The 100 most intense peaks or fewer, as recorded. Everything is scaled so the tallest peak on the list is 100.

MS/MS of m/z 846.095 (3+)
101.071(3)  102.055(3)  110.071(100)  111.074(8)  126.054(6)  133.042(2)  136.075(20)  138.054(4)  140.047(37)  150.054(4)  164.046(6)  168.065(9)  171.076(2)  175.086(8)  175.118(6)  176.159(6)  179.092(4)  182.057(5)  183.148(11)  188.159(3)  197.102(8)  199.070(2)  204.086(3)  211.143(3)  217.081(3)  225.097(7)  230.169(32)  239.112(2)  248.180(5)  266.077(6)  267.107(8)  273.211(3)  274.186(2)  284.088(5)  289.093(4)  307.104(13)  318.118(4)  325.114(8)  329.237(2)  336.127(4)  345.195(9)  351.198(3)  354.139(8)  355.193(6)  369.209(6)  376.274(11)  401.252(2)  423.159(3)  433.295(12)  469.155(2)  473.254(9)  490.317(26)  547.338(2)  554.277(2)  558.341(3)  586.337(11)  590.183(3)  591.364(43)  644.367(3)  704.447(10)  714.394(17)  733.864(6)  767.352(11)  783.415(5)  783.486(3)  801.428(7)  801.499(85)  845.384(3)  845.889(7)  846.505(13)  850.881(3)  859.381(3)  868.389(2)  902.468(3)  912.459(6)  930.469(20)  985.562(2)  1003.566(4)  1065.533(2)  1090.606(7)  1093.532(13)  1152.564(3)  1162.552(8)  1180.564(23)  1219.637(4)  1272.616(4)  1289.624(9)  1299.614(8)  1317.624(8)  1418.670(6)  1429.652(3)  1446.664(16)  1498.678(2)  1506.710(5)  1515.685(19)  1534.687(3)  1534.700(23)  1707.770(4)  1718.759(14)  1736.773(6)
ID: [+229.1629]-DQIQSEYSHESW[+15.9949]PITGGK[+229.1629]
Conf.: 90%
Mods: a TMT 6/10/11-plex tag on the N-terminus, oxidation on W12 and a TMT 6/10/11-plex tag on K18
Monoisotopic mass: 2535.2647 Da
Share of listed intensity explained: 70%
Cleavages seen: 17 of 17
Protein: Lethal giant larvae homologue 2 domain-containing protein (NEMVEDRAFT_v1g85009, A7RKR7)
Protein's organism: Nematostella vectensis
Assignments: immonium H at 110.071, y6 at 801.499, y4 at 591.364, cleaved tag at 230.169, y3 at 490.317, b8 at 1180.564, immonium Y at 136.075, b6 at 930.469, b11-H2O at 1515.685, b4 at 714.394, b10 at 1446.664, b7 at 1093.532, y2 at 433.295, y1 at 376.274, b11++ at 767.352, b3 at 586.337, internal-PI-CO at 183.148, y5 at 704.447, b2 at 473.254, a9 at 1289.624, b1 at 345.195, b8-H2O at 1162.552, internal-SHE at 354.139, internal-SH-CO at 197.102, b9-H2O at 1299.614, b9 at 1317.624, immonium H isotope at 111.074, internal-HE at 267.107, internal-SH at 225.097, b5 at 801.428, y8 at 1090.606, internal-PITG at 369.209, b6-H2O at 912.459, a10 at 1418.670, b5-H2O at 783.415, internal-SHE-H2O at 336.127, y9 at 1219.637, y7 at 1003.566, immonium E at 102.055, y6-H2O at 783.486, b12-H2O++ at 859.381, internal-PI at 211.143, immonium Q at 101.071, a8 at 1152.564, internal-SE at 217.081, a3 at 558.341, y6++ at 401.252, internal-HE-CO at 239.112, a7 at 1065.533, b12++ at 868.389, internal-SE-H2O at 199.070, y7-H2O at 985.562

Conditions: The sample was sourced from Nematostella vectensis. The sample: material: decellularized mesoglea (extracellular matrix). The protein sample was treated with trypsin for digestion. The measurements were made on Q Exactive.